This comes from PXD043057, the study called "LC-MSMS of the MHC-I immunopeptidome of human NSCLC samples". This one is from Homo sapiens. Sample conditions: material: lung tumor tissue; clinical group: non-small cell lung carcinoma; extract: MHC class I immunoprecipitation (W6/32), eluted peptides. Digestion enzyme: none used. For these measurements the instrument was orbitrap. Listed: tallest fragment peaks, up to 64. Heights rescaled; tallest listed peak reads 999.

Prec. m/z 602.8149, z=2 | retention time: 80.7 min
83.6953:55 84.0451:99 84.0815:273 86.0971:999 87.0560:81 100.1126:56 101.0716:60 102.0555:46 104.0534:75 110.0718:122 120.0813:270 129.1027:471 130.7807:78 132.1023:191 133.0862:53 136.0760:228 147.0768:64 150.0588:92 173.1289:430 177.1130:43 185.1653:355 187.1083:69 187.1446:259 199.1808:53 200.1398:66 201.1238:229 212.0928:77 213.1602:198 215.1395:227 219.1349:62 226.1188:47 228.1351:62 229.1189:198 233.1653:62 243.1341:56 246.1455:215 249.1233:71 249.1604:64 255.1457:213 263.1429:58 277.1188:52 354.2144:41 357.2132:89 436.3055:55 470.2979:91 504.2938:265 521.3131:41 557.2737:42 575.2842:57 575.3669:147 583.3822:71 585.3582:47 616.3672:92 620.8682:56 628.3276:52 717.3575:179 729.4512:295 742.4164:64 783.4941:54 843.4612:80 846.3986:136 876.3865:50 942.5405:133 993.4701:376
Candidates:
#1 TLMTQIDGVNL: good
Mods: none
Elemental formula: C51H89N13O18S
Taxon: Homo sapiens
Neutral mass: 1203.615 Da
Order taken from the database: T1-L2, M3-Q5, I6-V9
Explained peaks: [(86.10, "immonium L/I"), (187.14, "a(2)"), (215.14, "b(2)"), (246.15, "y(2)"), (229.12, "y(2)-NH3"), (132.10, "y(1)"), (84.05, "immonium Q-NH3"), (87.06, "immonium N"), (104.05, "immonium M"), (228.14, "y(2)-H2O"), (101.07, "immonium Q"), (575.28, "b(5)"), (557.27, "b(5)-H2O")]